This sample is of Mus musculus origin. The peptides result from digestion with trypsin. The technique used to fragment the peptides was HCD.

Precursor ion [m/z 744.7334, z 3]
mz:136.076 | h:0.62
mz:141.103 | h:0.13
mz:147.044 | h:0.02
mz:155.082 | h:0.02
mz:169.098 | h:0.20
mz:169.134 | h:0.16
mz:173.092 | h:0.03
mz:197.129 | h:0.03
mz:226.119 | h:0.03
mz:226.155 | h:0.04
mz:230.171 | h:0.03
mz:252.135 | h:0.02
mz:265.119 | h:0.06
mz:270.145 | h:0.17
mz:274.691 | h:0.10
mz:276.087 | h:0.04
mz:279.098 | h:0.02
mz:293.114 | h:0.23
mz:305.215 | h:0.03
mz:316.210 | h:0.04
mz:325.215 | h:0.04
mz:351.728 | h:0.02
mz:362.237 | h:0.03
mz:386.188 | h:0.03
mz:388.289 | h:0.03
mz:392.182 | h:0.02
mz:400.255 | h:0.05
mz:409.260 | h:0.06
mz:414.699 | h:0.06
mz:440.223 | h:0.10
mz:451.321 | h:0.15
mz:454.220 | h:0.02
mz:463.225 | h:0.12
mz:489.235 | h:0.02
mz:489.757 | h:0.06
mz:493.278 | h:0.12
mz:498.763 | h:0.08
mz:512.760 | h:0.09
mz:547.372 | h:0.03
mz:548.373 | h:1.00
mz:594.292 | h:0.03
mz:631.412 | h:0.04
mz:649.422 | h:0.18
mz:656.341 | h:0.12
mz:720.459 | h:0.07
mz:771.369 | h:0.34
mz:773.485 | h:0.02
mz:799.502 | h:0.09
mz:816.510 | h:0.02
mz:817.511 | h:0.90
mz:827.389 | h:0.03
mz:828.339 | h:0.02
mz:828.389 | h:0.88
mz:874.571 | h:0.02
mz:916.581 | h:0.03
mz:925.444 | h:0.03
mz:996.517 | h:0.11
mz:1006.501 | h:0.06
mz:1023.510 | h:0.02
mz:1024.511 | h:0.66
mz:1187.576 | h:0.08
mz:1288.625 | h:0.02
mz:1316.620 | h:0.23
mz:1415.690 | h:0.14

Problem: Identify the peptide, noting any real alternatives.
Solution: (tmtpro)-GMYDGPVYEVPATPK(tmtpro) (secure)

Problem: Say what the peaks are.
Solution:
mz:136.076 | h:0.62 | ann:imm(Y)
mz:141.103 | h:0.13 | ann:internal PA-CO
mz:147.044 | h:0.02 | ann:n/a
mz:155.082 | h:0.02 | ann:internal GP
mz:169.098 | h:0.20 | ann:internal PA
mz:169.134 | h:0.16 | ann:internal PV-CO
mz:173.092 | h:0.03 | ann:internal AT
mz:197.129 | h:0.03 | ann:internal PV
mz:226.119 | h:0.03 | ann:n/a
mz:226.155 | h:0.04 | ann:n/a
mz:230.171 | h:0.03 | ann:n/a
mz:252.135 | h:0.02 | ann:internal PAT-H2O
mz:265.119 | h:0.06 | ann:internal YE-CO
mz:270.145 | h:0.17 | ann:internal PAT
mz:274.691 | h:0.10 | ann:y2++
mz:276.087 | h:0.04 | ann:n/a
mz:279.098 | h:0.02 | ann:internal YD
mz:293.114 | h:0.23 | ann:internal YE
mz:305.215 | h:0.03 | ann:tag ion
mz:316.210 | h:0.04 | ann:y3-H2O++
mz:325.215 | h:0.04 | ann:y3++
mz:351.728 | h:0.02 | ann:y4-H2O++
mz:362.237 | h:0.03 | ann:b1
mz:386.188 | h:0.03 | ann:n/a
mz:388.289 | h:0.03 | ann:n/a
mz:392.182 | h:0.02 | ann:internal VYE
mz:400.255 | h:0.05 | ann:y5-H2O++
mz:409.260 | h:0.06 | ann:y5++
mz:414.699 | h:0.06 | ann:n/a
mz:440.223 | h:0.10 | ann:n/a
mz:451.321 | h:0.15 | ann:y1
mz:454.220 | h:0.02 | ann:n/a
mz:463.225 | h:0.12 | ann:n/a
mz:489.235 | h:0.02 | ann:internal PVYE
mz:489.757 | h:0.06 | ann:n/a
mz:493.278 | h:0.12 | ann:b2
mz:498.763 | h:0.08 | ann:n/a
mz:512.760 | h:0.09 | ann:n/a
mz:547.372 | h:0.03 | ann:n/a
mz:548.373 | h:1.00 | ann:y2
mz:594.292 | h:0.03 | ann:n/a
mz:631.412 | h:0.04 | ann:y3-H2O
mz:649.422 | h:0.18 | ann:y3
mz:656.341 | h:0.12 | ann:b3
mz:720.459 | h:0.07 | ann:y4
mz:771.369 | h:0.34 | ann:b4
mz:773.485 | h:0.02 | ann:n/a
mz:799.502 | h:0.09 | ann:y5-H2O
mz:816.510 | h:0.02 | ann:n/a
mz:817.511 | h:0.90 | ann:y5
mz:827.389 | h:0.03 | ann:n/a
mz:828.339 | h:0.02 | ann:n/a
mz:828.389 | h:0.88 | ann:b5
mz:874.571 | h:0.02 | ann:n/a
mz:916.581 | h:0.03 | ann:y6
mz:925.444 | h:0.03 | ann:b6
mz:996.517 | h:0.11 | ann:a7
mz:1006.501 | h:0.06 | ann:b7-H2O
mz:1023.510 | h:0.02 | ann:n/a
mz:1024.511 | h:0.66 | ann:b7
mz:1187.576 | h:0.08 | ann:b8
mz:1288.625 | h:0.02 | ann:a9
mz:1316.620 | h:0.23 | ann:b9
mz:1415.690 | h:0.14 | ann:b10

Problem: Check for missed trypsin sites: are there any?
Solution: No missed sites.

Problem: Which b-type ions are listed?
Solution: b1, b2, b3, b4, b5, b6, b7, b8, b9 and b10.

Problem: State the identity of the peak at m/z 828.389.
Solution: The ion b5 gives the peak at m/z 828.389; it corresponds to the first 5 residues (GMYDG), charge 1+.

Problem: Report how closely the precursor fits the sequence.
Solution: The theoretical value, m/z 744.7337, yields a relative error of -0.4 ppm.